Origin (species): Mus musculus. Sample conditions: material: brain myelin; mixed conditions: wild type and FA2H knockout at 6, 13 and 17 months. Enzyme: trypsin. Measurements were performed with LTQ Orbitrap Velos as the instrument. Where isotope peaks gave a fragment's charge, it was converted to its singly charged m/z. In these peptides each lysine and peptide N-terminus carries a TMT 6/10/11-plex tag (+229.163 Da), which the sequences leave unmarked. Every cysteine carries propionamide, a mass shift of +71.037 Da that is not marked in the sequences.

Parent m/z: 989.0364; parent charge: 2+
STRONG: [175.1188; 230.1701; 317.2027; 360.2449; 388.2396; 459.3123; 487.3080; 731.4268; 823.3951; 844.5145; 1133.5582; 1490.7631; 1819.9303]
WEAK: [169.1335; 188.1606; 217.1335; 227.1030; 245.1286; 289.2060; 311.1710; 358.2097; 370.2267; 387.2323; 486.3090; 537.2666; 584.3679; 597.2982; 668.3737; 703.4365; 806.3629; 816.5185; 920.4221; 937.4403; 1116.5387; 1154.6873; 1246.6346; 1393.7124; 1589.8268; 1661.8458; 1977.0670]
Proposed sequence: SAVPFLPVNPEYSATR
Chance of being right: 99%
PTMs: only the fixed ones
Chemical formula: C88[13C]4H142N21[15N]O26
Calculated mass: 1976.0570 Da
Intensity explained: 93%
Backbone bonds with an ion: 10 of 15
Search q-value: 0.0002
Protein: ARF GTPase-activating protein GIT1 (Git1, Q68FF6)
Position in protein: 319-334
Order not shown by the fragments: P7-V8, P10-E11, Y12-T15
Peak assignments:
1490.7631	y13+
388.2396	b2+
487.3080	b3+
1133.5582	y10+
459.3123	a3+
360.2449	a2+
317.2027	b1+
230.1701	intact tag
731.4268	b5+
844.5145	b6+
175.1188	y1+
823.3951	y7+
245.1286	PF internal
597.2982	y5+
311.1710	PVN internal
1977.0670	prec+
1393.7124	y12+
1246.6346	y11+
1589.8268	y14+
937.4403	y8+
217.1335	PF-CO internal
289.2060	a1+
358.2097	PFL internal
816.5185	a6+
703.4365	a5+
806.3629	y7-NH3+
537.2666	PVNPE internal
370.2267	b2-H2O+
227.1030	PE internal
1116.5387	y10-NH3+
1154.6873	b9+
668.3737	PFLPVN internal